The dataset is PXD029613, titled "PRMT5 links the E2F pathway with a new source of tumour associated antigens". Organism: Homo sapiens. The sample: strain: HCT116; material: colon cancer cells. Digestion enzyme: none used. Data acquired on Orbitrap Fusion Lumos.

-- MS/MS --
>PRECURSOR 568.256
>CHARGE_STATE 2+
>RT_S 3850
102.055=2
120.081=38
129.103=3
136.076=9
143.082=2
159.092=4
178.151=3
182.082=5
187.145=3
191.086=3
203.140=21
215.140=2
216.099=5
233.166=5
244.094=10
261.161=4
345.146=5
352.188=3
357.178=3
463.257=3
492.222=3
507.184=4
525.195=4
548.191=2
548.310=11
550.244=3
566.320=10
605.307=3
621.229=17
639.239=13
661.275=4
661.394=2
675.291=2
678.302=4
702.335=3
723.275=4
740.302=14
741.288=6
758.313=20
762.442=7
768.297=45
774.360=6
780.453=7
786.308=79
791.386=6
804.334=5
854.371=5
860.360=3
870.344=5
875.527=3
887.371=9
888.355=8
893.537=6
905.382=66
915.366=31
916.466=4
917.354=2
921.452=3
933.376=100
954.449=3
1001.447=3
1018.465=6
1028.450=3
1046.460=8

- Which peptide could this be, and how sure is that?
  EEEHNFFLA
Confidence: 0.99

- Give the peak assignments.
  - a1, 102.055
- immonium F, 120.081
- y2, 203.140
- internal FL-CO, 233.166
- internal FL, 261.161
- b4-H2O, 507.184
- b4, 525.195
- b5-H2O, 621.229
- b5, 639.239
- a6, 758.313
- b6-H2O, 768.297
- b6, 786.308
- a7, 905.382
- b7-H2O, 915.366
- b7, 933.376
- a8, 1018.465
- b8-H2O, 1028.450
- b8, 1046.460

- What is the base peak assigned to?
  The m/z 933.376 peak is b7, meaning the first 7 residues (EEEHNFF), charge 1+.

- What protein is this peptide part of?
  Nibrin (NBN, O60934), residues 257 to 265.

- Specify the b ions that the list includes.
  b4, b5, b6, b7 and b8.

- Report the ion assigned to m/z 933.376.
  The annotation at m/z 933.376 is b7, which stands for the first 7 residues (EEEHNFF), charge 1+.